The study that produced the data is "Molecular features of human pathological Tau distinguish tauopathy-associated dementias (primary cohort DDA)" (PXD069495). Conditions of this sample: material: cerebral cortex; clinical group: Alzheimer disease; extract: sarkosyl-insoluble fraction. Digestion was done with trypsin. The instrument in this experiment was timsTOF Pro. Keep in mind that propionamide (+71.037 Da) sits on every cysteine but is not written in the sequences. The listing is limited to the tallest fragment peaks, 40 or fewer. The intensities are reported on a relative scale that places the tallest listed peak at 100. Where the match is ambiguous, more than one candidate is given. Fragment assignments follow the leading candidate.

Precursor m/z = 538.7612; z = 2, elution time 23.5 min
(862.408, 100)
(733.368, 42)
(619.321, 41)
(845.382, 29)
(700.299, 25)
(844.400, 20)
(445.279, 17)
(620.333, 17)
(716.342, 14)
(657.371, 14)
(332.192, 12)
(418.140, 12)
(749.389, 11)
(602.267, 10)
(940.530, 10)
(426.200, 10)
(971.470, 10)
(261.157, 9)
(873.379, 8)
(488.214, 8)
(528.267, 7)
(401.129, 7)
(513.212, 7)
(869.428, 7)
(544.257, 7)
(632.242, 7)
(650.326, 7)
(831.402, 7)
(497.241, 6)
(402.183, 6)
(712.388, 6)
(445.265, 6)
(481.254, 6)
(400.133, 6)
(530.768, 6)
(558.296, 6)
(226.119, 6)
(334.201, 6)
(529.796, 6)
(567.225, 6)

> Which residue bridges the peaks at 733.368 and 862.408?
The peaks are 129.040 apart, matching glutamate (E) with residue mass 129.043.

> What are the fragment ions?
y2 261.157, y3 332.192, internal ENC-H2O 400.133, internal NCL 402.183, internal ENC 418.140, y4 445.279, y5 619.321, b5 632.242, y6-NH3 716.342, y6 733.368, y7-H2O 844.400, y7-NH3 845.382, y7 862.408

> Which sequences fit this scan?
DVENCLANK
Estimated probability: 99%
Not ruled out: nothing close

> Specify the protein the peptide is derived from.
Alpha-2-macroglobulin (A2M, P01023), residues 559 to 567.

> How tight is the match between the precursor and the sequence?
From the calculated m/z, 538.7557, an error of +10.2 ppm follows.